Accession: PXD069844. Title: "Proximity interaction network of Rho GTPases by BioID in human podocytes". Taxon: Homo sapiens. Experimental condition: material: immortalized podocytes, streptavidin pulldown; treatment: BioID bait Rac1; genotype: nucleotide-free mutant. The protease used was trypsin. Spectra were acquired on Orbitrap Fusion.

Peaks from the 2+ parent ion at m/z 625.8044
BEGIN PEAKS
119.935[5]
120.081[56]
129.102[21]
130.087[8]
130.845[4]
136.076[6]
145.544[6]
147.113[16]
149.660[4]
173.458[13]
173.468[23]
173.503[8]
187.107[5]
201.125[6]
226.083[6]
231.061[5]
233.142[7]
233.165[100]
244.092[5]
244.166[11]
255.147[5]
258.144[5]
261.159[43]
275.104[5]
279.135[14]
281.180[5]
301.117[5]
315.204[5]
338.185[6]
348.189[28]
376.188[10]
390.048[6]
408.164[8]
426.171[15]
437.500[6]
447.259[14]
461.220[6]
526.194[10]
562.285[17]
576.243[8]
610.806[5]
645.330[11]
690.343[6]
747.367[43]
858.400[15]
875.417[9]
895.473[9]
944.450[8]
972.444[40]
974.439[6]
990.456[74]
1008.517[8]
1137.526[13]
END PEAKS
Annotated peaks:
y1	147.113
y3	348.189
y4	447.259
y5	562.285
y6	690.343
y7	747.367
y8	875.417
y10	1137.526
b2	261.159
b3	376.188
b9	990.456
y1-H2O	129.102
y1-NH3	130.087
y8-NH3	858.400
b9-H2O	972.444
a2	233.165
internal VS	187.107
internal S(fo)Q-H2O	226.083
internal S(fo)Q	244.092
internal S(fo)QG	301.117
immonium F	120.081
Best candidate: LFS(fo)QGQDVSNK (prob. 0.85); (fo)-LFSQGQDVSNK (prob. 0.05)
Theoretical neutral mass: 1249.5939 Da
Intensity explained: 68%
Bond coverage: 10 of 10
Source protein: Afadin (AFDN, P55196)
Position in protein: 1797-1807
Species: Homo sapiens
Residues whose order the peaks leave open: none